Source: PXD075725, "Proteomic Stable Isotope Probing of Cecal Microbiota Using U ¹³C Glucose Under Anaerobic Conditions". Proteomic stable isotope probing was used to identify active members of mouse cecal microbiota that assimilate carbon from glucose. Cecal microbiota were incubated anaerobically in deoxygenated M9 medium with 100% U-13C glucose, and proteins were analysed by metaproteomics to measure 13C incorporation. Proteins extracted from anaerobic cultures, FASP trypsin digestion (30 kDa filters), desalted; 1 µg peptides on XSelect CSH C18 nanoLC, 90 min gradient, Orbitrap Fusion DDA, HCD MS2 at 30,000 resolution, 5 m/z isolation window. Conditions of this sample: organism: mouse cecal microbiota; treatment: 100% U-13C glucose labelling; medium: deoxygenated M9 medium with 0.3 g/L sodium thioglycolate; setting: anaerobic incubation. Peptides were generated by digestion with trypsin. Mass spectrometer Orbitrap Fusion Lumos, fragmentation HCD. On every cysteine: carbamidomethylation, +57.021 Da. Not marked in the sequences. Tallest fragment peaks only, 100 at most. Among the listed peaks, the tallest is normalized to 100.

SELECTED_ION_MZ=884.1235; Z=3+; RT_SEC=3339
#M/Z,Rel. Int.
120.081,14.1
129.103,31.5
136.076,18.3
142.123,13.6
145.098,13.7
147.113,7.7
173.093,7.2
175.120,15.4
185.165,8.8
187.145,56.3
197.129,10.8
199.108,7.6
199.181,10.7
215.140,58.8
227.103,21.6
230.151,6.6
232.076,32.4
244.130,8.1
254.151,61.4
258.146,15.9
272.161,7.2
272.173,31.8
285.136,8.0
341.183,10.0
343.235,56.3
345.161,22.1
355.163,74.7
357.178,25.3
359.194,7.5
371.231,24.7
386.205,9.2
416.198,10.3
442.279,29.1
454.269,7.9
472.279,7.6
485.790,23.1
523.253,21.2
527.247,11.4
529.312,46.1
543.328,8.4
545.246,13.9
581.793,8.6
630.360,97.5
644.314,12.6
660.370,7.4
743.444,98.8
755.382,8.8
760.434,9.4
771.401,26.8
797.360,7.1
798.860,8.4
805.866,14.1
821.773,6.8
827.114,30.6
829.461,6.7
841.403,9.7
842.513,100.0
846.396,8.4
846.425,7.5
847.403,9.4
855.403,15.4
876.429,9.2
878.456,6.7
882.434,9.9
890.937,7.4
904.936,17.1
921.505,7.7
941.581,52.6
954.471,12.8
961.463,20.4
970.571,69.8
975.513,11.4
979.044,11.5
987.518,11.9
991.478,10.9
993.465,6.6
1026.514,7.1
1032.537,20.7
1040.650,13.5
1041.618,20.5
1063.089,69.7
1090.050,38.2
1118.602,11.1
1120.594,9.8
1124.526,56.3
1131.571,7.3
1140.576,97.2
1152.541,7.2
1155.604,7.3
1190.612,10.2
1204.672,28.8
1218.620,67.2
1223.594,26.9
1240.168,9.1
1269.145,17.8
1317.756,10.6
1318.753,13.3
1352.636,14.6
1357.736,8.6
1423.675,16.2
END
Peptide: ITGVTN[Deamidated]NYEATKDSDVVVITSGIPR [strong]; ITGVTNN[Deamidated]YEATKDSDVVVITSGIPR [very weak]
These differ only in where the modification sits.
Chemical formula: C114H188N30O42 | Backbone bonds with an ion: 18 of 24 | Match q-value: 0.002 | Stretches of unproven order: Y8-E9, A10-K12, D13-D15, G22-I23
Peak identities for the first candidate:
136.076 Imm-Y
145.098 internal-AT-CO
173.093 internal-AT
175.120 y1
187.145 a2
197.129 b2-H2O
215.140 b2
230.151 internal-TK
244.130 internal-KD
254.151 b3-H2O
258.146 internal-TGV
272.161 b3
272.173 y2
343.235 a4
359.194 internal-TGVT
371.231 b4
442.279 y4
454.269 b5-H2O
472.279 b5
529.312 y5
630.360 y6
743.444 y7
797.360 b15-NH3^2+
805.866 b15^2+
829.461 y16^2+
842.513 y8
846.396 b8-H2O
855.403 b16^2+
878.456 precursor-NH3^3+
904.936 b17^2+
941.581 y9
954.471 b18^2+
975.513 y18^2+
993.465 b9
1032.537 y19^2+
1040.650 y10
1090.050 y20^2+
1131.571 y21-H2O^2+
1140.576 y21^2+
1218.620 y23^2+
1269.145 y24^2+
1357.736 y13